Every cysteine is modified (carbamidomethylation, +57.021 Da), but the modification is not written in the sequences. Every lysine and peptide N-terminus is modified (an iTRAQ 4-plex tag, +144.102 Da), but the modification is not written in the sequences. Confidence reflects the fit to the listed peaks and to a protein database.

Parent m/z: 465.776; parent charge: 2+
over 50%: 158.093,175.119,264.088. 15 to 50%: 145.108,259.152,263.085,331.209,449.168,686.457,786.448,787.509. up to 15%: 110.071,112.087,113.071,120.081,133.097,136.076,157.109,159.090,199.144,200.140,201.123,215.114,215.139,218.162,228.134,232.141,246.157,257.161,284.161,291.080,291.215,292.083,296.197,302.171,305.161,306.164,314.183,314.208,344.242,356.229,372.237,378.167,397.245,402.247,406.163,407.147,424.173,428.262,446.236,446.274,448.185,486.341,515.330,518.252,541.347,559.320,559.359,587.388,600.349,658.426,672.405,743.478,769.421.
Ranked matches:
- NIIDVGR - high
Elemental formula: C37[13C]3H71N12[15N]O12
Matched intensity: 42%
Backbone bonds with an ion: 6 of 6
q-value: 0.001
Source protein: Magnesium-dependent phosphatase 1 (Mdp1, Q9D967)
Protein positions: 127-133
Species: Mus musculus
Peak labels:
m/z 112.087: R-17 immonium
m/z 145.108: cleaved tag
m/z 157.109: y1-18
m/z 158.093: y1-17
m/z 175.119: y1
m/z 215.114: y2-17
m/z 232.141: y2
m/z 259.152: b1
m/z 314.183: y3-17
m/z 331.209: y3
m/z 344.242: a2
m/z 372.237: b2
m/z 446.236: y4
m/z 559.320: y5
m/z 600.349: b4
m/z 672.405: y6

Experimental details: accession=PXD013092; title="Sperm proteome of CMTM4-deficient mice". Sample species: Mus musculus. Recorded for this sample: material: sperm; itraq mix: Cmtm4 knockout and wild type. Digest: trypsin. Instrument of acquisition: Q Exactive.